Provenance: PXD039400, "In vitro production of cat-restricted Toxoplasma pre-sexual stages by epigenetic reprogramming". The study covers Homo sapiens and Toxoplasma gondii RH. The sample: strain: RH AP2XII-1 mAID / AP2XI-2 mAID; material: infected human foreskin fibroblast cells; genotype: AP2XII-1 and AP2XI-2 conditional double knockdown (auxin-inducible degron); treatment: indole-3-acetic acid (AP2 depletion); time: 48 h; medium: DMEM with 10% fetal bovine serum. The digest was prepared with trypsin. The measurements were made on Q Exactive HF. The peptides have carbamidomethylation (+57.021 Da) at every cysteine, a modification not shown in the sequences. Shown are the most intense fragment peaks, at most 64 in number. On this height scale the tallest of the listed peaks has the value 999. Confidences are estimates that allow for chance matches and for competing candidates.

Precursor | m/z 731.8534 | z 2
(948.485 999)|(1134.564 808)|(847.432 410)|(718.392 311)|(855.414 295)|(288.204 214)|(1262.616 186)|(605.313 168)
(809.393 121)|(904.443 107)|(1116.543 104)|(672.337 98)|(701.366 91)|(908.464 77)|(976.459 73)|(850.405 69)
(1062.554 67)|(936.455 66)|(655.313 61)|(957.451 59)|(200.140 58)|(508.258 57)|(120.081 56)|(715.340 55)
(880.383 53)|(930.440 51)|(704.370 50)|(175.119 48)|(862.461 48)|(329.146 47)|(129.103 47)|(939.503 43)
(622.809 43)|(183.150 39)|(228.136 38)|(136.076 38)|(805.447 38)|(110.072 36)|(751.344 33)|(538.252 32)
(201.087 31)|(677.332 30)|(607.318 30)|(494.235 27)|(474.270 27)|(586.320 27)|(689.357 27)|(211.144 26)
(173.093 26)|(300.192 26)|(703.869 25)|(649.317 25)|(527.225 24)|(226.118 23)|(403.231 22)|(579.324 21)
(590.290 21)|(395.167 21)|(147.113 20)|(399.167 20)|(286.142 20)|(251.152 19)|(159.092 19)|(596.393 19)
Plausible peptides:
* AEQWTELMADLR | 0.99
Elemental formula: C63H99N17O21S
Theoretical neutral mass: 1461.6922 Da
Mass error: +0.0 ppm
Share of listed intensity explained: 61%
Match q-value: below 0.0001
Order not fixed by the main ion series: A1-E2
Annotated peaks:
  159.092 imm. W
  173.093 a2
  175.119 y1
  201.087 b2
  288.204 y2
  329.146 b3
  403.231 y3
  474.270 y4
  605.313 y5
  622.809 y10-H2O++
  701.366 y6-NH3
  718.392 y6
  847.432 y7
  948.485 y8
  1116.543 y9-H2O
  1134.564 y9
  1262.616 y10